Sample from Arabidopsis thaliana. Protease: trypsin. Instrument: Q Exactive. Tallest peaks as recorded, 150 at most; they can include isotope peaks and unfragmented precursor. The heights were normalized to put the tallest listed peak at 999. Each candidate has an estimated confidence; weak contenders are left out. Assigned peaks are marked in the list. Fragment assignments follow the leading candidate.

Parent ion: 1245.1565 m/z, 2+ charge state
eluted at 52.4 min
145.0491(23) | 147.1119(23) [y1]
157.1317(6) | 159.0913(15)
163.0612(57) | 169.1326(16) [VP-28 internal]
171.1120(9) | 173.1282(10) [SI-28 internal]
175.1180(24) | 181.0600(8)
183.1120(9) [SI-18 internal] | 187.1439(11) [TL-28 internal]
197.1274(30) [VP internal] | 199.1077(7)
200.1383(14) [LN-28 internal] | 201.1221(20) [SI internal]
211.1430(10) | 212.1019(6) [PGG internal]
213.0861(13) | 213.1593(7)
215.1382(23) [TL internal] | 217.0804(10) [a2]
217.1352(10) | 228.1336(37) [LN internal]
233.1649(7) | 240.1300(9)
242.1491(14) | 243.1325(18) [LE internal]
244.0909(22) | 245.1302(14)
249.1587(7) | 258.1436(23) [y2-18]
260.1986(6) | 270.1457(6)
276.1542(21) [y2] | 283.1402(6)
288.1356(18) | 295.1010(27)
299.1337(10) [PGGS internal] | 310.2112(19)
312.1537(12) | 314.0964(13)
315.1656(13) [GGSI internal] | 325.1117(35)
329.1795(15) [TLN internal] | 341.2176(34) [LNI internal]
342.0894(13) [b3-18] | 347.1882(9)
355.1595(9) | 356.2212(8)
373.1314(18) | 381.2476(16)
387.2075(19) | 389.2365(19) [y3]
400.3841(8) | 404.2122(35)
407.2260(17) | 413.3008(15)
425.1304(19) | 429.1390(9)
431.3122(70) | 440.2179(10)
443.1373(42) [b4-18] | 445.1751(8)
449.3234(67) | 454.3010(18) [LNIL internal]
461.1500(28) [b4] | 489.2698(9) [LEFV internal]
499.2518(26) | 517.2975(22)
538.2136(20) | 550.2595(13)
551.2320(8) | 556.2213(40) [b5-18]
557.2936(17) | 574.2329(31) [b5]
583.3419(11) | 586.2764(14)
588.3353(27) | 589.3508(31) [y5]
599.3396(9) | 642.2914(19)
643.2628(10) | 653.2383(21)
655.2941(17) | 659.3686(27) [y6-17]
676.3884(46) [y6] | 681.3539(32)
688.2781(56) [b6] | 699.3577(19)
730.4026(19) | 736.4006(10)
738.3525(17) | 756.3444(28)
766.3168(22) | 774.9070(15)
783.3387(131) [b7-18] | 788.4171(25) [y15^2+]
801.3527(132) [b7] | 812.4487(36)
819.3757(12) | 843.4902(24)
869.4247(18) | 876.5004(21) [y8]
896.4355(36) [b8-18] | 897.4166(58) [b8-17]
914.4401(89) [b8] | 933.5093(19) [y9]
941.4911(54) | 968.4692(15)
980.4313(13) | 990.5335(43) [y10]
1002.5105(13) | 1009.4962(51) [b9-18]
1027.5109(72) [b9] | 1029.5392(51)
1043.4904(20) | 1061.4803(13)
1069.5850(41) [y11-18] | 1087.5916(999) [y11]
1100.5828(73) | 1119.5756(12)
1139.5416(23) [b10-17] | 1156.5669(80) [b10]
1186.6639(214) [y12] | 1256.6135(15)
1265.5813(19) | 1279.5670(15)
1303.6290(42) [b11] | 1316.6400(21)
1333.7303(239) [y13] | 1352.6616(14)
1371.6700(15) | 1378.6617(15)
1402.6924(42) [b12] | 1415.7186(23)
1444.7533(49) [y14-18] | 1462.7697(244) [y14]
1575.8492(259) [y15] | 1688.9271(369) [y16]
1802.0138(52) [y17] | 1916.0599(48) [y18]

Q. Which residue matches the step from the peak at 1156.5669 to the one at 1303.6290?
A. Gap 147.0621: phenylalanine (F), residue mass 147.0684.

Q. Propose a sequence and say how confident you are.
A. EDDTLNILLEFVPGGSISSLLEK
Confidence in the match: 0.99

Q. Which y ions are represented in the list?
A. y1, y2, y3, y5, y6, y8, y9, y10, y11, y12, y13, y14, y15, y16, y17 and y18.

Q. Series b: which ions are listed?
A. b4, b5, b6, b7, b8, b9, b10, b11 and b12.

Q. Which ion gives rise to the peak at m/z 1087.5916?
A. Peak m/z 1087.5916 -> y11: the last 11 residues (PGGSISSLLEK), charge 1+.

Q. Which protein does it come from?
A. Mitogen-activated protein kinase kinase kinase ANP1 (ANP1, O22040), residues 143 to 165; number of other genes with the same peptide: 4.